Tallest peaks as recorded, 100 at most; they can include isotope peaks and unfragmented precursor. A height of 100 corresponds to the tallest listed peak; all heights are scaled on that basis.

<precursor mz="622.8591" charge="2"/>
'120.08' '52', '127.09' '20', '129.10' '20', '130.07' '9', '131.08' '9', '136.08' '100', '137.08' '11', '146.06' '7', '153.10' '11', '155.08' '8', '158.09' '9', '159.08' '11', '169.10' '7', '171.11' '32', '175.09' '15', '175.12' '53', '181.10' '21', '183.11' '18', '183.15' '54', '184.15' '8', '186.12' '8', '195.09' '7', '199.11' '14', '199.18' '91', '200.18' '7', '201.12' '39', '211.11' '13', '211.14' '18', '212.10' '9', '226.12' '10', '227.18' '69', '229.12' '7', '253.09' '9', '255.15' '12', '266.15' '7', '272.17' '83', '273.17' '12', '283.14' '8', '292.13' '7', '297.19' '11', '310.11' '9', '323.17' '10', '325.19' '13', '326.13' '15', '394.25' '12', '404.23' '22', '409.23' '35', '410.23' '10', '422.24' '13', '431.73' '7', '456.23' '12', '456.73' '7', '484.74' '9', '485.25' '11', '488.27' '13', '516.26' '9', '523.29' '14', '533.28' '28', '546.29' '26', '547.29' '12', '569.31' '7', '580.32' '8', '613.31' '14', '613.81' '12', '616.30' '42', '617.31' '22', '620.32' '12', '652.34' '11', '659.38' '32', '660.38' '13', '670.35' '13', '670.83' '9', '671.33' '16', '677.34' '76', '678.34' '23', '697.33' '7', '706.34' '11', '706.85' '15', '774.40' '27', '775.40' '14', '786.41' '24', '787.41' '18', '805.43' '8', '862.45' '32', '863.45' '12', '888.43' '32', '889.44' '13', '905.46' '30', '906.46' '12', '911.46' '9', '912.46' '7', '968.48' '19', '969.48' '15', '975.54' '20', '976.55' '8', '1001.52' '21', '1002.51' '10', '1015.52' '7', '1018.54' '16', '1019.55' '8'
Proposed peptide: unassigned
Measured neutral mass: 1243.704 Da

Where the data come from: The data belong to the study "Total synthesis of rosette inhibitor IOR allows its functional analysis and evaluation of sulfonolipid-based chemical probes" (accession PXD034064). Proteolysis: trypsin.